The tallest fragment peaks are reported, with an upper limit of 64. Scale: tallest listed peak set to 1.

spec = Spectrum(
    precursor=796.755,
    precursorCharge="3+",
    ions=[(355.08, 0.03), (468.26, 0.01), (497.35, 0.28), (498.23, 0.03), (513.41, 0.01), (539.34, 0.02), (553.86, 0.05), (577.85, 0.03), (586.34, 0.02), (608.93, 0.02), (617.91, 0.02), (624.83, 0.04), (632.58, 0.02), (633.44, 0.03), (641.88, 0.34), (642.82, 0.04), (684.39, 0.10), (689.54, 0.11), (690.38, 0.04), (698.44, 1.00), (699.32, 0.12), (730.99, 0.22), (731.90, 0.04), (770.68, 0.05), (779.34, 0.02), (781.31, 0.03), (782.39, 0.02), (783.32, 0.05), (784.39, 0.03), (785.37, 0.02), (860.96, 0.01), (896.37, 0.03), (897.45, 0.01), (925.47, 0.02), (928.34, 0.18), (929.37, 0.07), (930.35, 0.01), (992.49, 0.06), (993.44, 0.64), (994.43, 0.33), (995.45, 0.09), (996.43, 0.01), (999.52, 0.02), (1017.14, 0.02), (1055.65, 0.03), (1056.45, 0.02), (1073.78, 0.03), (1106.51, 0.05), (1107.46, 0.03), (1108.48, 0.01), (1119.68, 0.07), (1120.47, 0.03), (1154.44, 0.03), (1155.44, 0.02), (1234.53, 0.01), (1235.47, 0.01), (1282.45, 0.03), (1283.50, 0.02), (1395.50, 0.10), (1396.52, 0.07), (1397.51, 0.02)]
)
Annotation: 783.32: y6, 896.37: y7 +L, 993.44: y8 +P, 497.35: y8^2+, 1106.51: y9 +L, 553.86: y9^2+, 617.91: y10^2+ +Q, 730.99: y12^2+ +PE, 781.31: b6, 928.34: b7 +F, 1154.44: b9 +PE, 577.85: b9^2+, 1282.45: b10 +Q, 641.88: b10^2+, 1395.50: b11 +L, 698.44: b11^2+, 925.47: b15^2+, 1055.65: b17^2+ +FL, 1119.68: b18^2+ +Q, 608.93: y10-18^2+, 689.54: b11-18^2+, 782.39: b6 isotope, 784.39: y6 isotope, 897.45: y7 isotope, 929.37: b7 isotope, 994.43: y8 isotope, 1107.46: y9 isotope, 1155.44: b9 isotope, 1283.50: b10 isotope, 1396.52: b11 isotope
Candidate peptides:
- INDR[Label:13C(6)]FEFPEQLPLDEFLQK[Label:2H(4)] (prob. 99%)
Modified residues: a heavy SILAC label on R4 and a SILAC label on K19
Molecular formula: C104[13C]6H160[2H]4N26O33
Share of listed intensity explained: 80%
Bond coverage: 10 of 18
Protein match: Ubiquitin carboxyl-terminal hydrolase 7 (USP7, Q93009)

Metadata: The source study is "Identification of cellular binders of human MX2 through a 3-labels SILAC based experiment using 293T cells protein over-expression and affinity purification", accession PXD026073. Derived from Homo sapiens. Conditions of this sample: strain: 293T; material: cell lysate; extract: streptavidin affinity purification. The protein sample was treated with trypsin for digestion. Analysis was carried out on LTQ Orbitrap Velos. MS2 resolution: low (0.5 m/z tolerance).